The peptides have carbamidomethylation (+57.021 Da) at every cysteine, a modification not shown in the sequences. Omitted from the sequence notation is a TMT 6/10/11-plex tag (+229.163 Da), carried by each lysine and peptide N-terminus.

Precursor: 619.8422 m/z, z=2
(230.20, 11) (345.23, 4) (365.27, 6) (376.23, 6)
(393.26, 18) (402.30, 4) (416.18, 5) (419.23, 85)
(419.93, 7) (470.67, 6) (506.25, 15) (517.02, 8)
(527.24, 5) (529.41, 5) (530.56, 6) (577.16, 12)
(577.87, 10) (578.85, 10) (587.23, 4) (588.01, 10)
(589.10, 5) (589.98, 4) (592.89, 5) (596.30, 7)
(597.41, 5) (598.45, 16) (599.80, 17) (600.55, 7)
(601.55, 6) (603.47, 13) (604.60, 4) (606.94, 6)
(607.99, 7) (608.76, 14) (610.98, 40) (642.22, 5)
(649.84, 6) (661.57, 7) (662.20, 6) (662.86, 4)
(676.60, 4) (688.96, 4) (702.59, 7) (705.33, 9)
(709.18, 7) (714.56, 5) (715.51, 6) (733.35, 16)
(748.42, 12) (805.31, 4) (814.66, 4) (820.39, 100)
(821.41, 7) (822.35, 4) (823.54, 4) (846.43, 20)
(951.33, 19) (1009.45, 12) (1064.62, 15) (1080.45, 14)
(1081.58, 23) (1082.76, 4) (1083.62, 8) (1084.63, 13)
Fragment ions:
- 419.23: y3
- 662.20: y5
- 733.35: y6
- 846.43: y7
- 393.26: b1
- 506.25: b2
- 705.33: b4
- 820.39: b5
- 951.33: b6
- 1064.62: b7
- 365.27: a1
- 610.98: prec-H2O 2+
- 821.41: b5 M+1
Candidate sequences:
1. YLAQDMLR: very high, 99%
Formula: C52[13C]4H92N13[15N]O15S; Explained intensity: 48%; Bonds covered: 7 of 7; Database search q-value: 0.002; Source protein: Ras-related protein Rab-21 (PAPYR_3603, A0ABQ8UM07); Protein's organism: Paratrimastix pyriformis; Precursor neutral mass: 1237.670 Da; Specificity: one end was not made by the enzyme; Order taken from the database: none

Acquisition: Organism: Paratrimastix pyriformis. The sample: material: cells; tmt channels: differential centrifugation subcellular fractions (LOPIT). Protein digestion was performed with trypsin. Acquisition: CID on Orbitrap Fusion. Fragments were measured at unit resolution, so match them within 0.5 m/z.